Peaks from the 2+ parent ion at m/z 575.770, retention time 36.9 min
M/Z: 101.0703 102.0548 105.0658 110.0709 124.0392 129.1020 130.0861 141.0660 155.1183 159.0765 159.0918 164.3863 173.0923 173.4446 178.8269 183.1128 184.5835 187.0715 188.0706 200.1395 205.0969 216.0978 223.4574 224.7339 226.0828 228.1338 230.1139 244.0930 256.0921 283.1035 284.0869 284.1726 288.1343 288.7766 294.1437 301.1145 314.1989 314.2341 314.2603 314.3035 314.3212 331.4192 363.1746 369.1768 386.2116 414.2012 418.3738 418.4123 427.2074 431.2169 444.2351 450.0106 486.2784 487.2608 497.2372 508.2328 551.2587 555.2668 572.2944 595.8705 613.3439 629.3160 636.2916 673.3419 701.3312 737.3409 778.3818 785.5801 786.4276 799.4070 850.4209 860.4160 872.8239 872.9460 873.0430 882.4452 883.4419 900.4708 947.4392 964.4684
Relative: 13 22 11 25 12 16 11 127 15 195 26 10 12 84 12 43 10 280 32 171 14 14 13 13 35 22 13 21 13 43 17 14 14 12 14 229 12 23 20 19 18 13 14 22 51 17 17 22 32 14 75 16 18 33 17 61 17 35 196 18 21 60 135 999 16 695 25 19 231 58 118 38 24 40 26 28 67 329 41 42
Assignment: GENITQRM[Oxidation]W, firm
PTMs: oxidation on M8
Matched intensity: 72%
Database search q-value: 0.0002
Protein: Atrial natriuretic peptide receptor 1 (NPR1, P16066)
Observed mass: 1149.525 Da
Order not fixed by the main ion series: G1-E2
Peak identities: 101.0703 -> imm Q, 102.0548 -> imm E, 159.0765 -> a2, 159.0918 -> imm W, 187.0715 -> b2, 205.0969 -> y1, 283.1035 -> b3-H2O, 284.0869 -> b3-NH3, 288.1343 -> y2-CH4SO, 301.1145 -> b3, 369.1768 -> y5²⁺, 414.2012 -> b4, 444.2351 -> y3-CH4SO, 497.2372 -> b5-H2O, 508.2328 -> y3, 572.2944 -> y4-CH4SO, 636.2916 -> y4, 673.3419 -> y5-CH4SO, 737.3409 -> y5, 786.4276 -> y6-CH4SO, 799.4070 -> b7, 850.4209 -> y6, 882.4452 -> b8-CH4SO, 900.4708 -> y7-CH4SO, 947.4392 -> y7-NH3, 964.4684 -> y7

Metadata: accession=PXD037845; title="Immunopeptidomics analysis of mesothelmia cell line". Source species: Homo sapiens. The analysis was done without digesting the sample with a protease. Source instrument: Orbitrap Fusion.